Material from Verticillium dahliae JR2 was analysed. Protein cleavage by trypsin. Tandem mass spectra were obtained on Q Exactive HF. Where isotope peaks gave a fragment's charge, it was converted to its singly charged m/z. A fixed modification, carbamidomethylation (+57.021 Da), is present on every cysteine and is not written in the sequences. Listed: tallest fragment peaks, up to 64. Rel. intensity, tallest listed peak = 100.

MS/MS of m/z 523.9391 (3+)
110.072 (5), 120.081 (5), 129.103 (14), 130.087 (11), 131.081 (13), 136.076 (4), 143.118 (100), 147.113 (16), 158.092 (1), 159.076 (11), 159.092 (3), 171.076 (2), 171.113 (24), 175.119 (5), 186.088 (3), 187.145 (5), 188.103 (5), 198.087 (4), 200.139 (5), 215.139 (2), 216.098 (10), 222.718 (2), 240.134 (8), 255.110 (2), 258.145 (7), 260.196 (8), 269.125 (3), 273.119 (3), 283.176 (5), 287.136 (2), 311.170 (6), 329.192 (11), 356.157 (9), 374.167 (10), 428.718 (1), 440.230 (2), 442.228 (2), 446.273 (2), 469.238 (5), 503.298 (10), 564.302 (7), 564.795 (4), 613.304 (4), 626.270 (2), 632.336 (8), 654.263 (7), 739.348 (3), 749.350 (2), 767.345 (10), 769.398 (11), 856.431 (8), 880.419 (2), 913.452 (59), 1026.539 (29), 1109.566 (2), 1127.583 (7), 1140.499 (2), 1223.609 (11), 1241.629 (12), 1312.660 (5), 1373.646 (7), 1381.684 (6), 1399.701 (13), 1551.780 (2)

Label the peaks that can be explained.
{"110.072": "immonium H", "129.103": "y1-H2O", "130.087": "y1-NH3", "131.081": "internal-SA-CO", "143.118": "a2", "147.113": "y1", "158.092": "internal-AN-CO", "159.076": "internal-SA", "159.092": "immonium W", "171.113": "b2", "186.088": "internal-AN", "187.145": "internal-TL-CO", "188.103": "internal-NT-CO", "198.087": "internal-NT-H2O", "215.139": "internal-TL", "216.098": "internal-NT", "240.134": "b3-H2O", "255.110": "internal-SAN-H2O", "258.145": "b3", "260.196": "y2", "269.125": "internal-ANT-H2O", "273.119": "internal-SAN", "287.136": "internal-ANT", "311.170": "b4-H2O", "374.167": "internal-SANT", "428.718": "y7++", "446.273": "y3", "503.298": "y4", "564.302": "y10++", "632.336": "y5", "769.398": "y6", "856.431": "y7", "913.452": "y8", "1026.539": "y9", "1109.566": "y10-H2O", "1127.583": "y10", "1223.609": "y11-H2O", "1241.629": "y11", "1312.660": "y12", "1381.684": "y13-H2O", "1399.701": "y13"}

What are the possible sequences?
GLSANTLGSHEGWIK (99%)

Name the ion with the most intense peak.
The peak at m/z 143.118 is assigned to a2, which represents the first 2 residues (GL), charge 1+, minus CO.

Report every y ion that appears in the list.
y1, y2, y3, y4, y5, y6, y7, y8, y9, y10, y11, y12 and y13.

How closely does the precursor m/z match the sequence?
Taking 523.9388 as the calculated m/z, the error equals +0.5 ppm.

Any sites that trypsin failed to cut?
Zero missed sites.